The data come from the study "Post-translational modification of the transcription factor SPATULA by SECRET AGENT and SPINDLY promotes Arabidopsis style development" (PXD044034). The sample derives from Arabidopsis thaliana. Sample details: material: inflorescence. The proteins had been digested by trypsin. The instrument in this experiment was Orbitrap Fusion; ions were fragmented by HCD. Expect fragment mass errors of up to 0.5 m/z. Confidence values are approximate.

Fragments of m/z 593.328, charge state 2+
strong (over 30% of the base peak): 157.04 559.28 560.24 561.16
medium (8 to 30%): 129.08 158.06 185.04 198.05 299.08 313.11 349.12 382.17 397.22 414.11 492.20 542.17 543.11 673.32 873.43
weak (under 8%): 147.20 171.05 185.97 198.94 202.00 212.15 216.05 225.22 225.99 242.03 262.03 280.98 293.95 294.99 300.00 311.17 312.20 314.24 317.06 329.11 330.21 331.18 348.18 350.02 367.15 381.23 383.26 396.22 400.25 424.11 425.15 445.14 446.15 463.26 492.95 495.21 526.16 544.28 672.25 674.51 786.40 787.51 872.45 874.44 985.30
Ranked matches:
1. ALQSLIPNSN(deam)K, likely, 80%
2. ALQSLIPN(deam)SNK, long shot, 20%
The site of the modification is ambiguous.
Precursor neutral mass: 1184.641 Da
Fragment annotation, assuming the first: y(1)-H2O at 129.08 | y(1) at 147.20 | a(2) at 157.04 | b(2) at 185.04 | y(2) at 262.03 | b(3) at 313.11 | y(3)-H2O at 331.18 | y(3) at 349.12 | y(3) 13C at 350.02 | b(4)-H2O at 382.17 | b(4) at 400.25 | y(4)-H2O at 445.14 | y(4) at 463.26 | y(9)-H2O^2 at 492.20 | b(5)-H2O at 495.21 | y(5)-H2O at 542.17 | y(5)-NH3 at 543.11 | y(5)-NH3 13C at 544.28 | y(5) at 560.24 | y(5) 13C at 561.16 | y(6) at 673.32 | y(6) 13C at 674.51 | y(7) at 786.40 | y(8) at 873.43 | y(8) 13C at 874.44